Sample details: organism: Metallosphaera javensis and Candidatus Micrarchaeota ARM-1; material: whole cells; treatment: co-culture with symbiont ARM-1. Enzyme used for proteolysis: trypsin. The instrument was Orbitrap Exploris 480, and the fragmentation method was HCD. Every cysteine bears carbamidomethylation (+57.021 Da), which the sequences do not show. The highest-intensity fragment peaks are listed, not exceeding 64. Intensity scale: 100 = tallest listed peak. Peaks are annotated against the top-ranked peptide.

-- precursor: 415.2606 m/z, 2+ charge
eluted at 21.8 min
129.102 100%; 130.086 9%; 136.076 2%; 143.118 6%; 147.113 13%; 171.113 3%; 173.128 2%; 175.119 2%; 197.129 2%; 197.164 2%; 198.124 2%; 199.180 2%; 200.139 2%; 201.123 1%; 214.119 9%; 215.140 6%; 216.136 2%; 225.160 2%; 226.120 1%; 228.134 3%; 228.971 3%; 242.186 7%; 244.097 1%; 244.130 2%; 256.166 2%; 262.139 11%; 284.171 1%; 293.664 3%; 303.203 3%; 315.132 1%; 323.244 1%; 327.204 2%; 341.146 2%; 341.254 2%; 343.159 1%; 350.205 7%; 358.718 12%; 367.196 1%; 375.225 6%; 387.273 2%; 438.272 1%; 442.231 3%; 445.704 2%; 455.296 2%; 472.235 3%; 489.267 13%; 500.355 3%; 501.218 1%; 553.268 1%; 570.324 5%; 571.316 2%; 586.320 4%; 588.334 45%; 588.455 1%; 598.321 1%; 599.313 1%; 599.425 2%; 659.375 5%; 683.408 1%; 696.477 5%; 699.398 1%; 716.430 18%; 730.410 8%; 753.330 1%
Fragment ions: 147.113 [y1 +K], 375.225 [y3 +EV], 489.267 [y4 +N], 588.334 [y5 +V], 716.430 [y6 +K], 358.718 [y6++], 242.186 [b2 +IK], 341.254 [b3 +V], 455.296 [b4 +N], 683.408 [b6 +EV], 129.102 [y1-H2O], 130.086 [y1-NH3], 472.235 [y4-NH3], 570.324 [y5-H2O], 699.398 [y6-NH3], 350.205 [y6-NH3++], 225.160 [b2-NH3], 323.244 [b3-H2O], 438.272 [b4-NH3], 214.119 [internal-VN], 343.159 [internal-VNE], 442.231 [internal-VNEV]
First choice: IKVNEVK, likely, 65%; or KIVNEVK, long shot, 5%; or something else, long shot, 30%